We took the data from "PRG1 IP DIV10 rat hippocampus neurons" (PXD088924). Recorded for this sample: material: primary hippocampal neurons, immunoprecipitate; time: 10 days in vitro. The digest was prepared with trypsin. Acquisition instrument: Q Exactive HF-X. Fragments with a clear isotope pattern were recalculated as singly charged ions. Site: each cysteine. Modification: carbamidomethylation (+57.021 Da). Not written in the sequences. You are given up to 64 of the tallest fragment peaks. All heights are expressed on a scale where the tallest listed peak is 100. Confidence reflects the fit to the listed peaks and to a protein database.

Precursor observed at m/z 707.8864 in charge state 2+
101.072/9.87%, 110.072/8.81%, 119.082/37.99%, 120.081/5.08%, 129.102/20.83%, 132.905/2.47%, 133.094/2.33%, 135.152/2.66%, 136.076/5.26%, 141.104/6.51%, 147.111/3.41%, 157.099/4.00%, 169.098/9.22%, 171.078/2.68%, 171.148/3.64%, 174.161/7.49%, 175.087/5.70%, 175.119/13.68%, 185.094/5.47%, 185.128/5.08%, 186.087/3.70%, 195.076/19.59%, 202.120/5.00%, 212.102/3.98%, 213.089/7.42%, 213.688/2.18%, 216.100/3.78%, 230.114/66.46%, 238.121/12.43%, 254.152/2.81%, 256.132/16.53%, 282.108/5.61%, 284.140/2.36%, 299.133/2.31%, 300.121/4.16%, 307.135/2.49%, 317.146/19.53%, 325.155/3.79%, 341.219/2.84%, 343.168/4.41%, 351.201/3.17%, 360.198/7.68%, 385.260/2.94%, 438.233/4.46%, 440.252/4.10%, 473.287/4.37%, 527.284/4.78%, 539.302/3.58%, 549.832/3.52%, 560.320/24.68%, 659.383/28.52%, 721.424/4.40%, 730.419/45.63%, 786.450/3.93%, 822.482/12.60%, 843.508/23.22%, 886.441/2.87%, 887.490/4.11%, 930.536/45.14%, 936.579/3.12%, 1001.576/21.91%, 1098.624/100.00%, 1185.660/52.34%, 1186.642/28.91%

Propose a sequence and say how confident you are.
  TQSPASLAVSLGQR - very high

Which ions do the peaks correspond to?
ion	m/z
Imm-Q	101.072
internal PA-CO	141.104
internal SP-CO	157.099
internal PA	169.098
y1	175.119
internal SP	185.094
internal LA	185.128
internal GQ	186.087
a2	202.120
b2-H2O	212.102
b2-NH3	213.089
internal QS	216.100
b2	230.114
internal SPA	256.132
b3-H2O	299.133
b3-NH3	300.121
b3	317.146
y3-NH3	343.168
y3	360.198
internal PASLA	440.252
y4	473.287
y5	560.320
y6	659.383
y7	730.419
y8	843.508
y9	930.536
y10	1001.576
y11	1098.624
y12	1185.660

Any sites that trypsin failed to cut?
There are none.